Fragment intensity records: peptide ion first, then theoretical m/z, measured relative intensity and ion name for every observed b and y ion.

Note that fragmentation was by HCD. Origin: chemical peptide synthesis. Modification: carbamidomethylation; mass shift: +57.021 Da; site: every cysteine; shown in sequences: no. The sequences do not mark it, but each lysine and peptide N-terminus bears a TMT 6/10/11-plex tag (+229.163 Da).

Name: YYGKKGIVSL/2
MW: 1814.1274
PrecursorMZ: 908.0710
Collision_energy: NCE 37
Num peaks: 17
219.134 30 y(2)
393.234 470 b(1)
556.297 160 b(2)
601.915 30 y(7)^2
613.318 60 b(3)
630.426 50 y(8)^2
664.421 230 b(5)^2
692.931 689 b(6)^2
711.958 160 y(9)^2
749.473 999 b(7)^2
799.008 649 b(8)^2
842.524 300 b(9)^2
845.566 150 y(6)
970.576 130 b(4)
1202.824 40 y(7)
1259.845 140 y(8)
1422.908 150 y(9)

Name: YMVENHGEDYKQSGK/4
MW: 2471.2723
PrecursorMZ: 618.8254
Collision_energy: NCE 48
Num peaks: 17
376.276 220 y(1)
393.234 999 b(1)
433.297 230 y(2)
502.247 20 b(6)^2
503.326 70 y(5)^2
520.329 320 y(3)
524.274 989 b(2)
530.758 40 b(7)^2
584.858 130 y(6)^2
623.342 440 b(3)
642.372 40 y(7)^2
648.388 190 y(4)
652.793 30 b(9)^2
706.893 20 y(8)^2
735.404 80 y(9)^2
752.385 420 b(4)
866.428 260 b(5)

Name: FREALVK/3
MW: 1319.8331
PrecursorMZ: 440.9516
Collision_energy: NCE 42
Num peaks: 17
267.173 300 b(2)^2
331.695 200 b(3)^2
367.213 190 b(4)^2
376.276 999 y(1)
377.239 170 b(1)
423.755 130 b(5)^2
472.808 30 y(6)^2
473.290 50 b(6)^2
475.344 659 y(2)
533.340 20 b(2)
588.428 140 y(3)
659.465 80 y(4)
662.382 40 b(3)
733.419 40 b(4)
788.508 40 y(5)
846.503 60 b(5)
945.572 20 b(6)

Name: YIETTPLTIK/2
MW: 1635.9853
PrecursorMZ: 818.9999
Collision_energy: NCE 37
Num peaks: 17
376.276 859 y(1)
393.234 999 b(1)
489.360 350 y(2)
506.318 420 b(2)
590.407 390 y(3)
635.360 529 b(3)
703.492 60 y(4)
736.408 410 b(4)
800.544 799 y(5)
837.456 430 b(5)
901.592 140 y(6)
1002.640 140 y(7)
1047.592 90 b(7)
1131.682 150 y(8)
1148.640 70 b(8)
1244.766 110 y(9)
1261.724 30 b(9)